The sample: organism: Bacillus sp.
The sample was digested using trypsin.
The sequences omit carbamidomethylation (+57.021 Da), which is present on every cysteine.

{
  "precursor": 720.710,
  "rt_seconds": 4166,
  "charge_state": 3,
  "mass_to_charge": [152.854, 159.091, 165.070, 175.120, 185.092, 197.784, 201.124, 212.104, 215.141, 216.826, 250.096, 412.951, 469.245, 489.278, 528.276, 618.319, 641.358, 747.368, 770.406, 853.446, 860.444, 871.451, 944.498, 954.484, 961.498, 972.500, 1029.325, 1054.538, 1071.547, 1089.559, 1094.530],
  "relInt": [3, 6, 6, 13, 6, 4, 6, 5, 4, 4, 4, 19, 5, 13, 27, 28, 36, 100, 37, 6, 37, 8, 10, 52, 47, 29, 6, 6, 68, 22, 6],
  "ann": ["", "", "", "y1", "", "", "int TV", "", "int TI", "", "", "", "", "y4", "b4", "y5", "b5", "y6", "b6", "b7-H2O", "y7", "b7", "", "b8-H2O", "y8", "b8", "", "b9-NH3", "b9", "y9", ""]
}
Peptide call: RIEEIETTVQTIEENISR
Chance of being right: 0.99
Close rivals: none
Molecular formula: C90H154N26O35
Calculated mass: 2159.1070 Da
Explained intensity: 87%
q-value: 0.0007
Neutral mass: 2159.108 Da
Stretches of unproven order: R1-E4, N15-S17